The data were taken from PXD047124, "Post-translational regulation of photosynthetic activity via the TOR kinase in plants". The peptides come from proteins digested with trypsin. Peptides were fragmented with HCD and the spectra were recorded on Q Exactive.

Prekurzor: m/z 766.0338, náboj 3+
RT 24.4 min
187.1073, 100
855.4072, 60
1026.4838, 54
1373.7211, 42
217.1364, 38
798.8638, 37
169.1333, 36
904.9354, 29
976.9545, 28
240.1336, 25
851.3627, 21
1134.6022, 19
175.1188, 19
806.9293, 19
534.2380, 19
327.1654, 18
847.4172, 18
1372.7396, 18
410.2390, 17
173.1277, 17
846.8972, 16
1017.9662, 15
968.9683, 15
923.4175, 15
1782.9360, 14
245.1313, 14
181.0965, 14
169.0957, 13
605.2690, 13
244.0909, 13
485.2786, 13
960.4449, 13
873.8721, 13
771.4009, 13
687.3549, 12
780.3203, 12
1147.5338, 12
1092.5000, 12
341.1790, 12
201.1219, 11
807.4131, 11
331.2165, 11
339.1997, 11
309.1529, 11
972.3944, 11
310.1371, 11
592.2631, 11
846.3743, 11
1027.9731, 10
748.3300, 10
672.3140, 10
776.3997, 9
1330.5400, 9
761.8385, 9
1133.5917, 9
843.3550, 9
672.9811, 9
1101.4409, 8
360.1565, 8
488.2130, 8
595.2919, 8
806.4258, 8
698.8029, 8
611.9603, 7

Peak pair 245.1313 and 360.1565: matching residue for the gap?
For a gap of 115.0252, the match is aspartate (D), with residue mass 115.0269.

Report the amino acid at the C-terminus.
R = arginine.

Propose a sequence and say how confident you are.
{"LMDQVITVEYANKDDDDRR": "confident, 99%"}

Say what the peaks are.
175.1188 [y1+]; 217.1364 [a2+]; 245.1313 [b2+]; 331.2165 [y2+]; 360.1565 [b3+]; 488.2130 [b4+]; 698.8029 [y11++]; 748.3300 [y12++]; 798.8638 [y13++]; 846.8972 [y14-NH3++]; 855.4072 [y14++]; 904.9354 [y15++]; 960.4449 [y16-NH3++]; 968.9683 [y16++]; 1017.9662 [y17-NH3++]; 1026.4838 [y17++]

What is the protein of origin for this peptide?
Serine/arginine-rich splicing factor RS31-like isoform X1 (LOC104215740, A0A1U7VPW1, Nicotiana sylvestris), residues 154 to 172 (not unique: other genes encoding it, 2).

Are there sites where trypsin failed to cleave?
The enzyme failed to cut after K13 and R18, giving a count of 2.

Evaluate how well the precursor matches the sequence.
Against the calculated m/z of 766.0340, the error is -0.2 ppm.

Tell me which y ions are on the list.
y1, y2, y11, y12, y13, y14, y15, y16 and y17.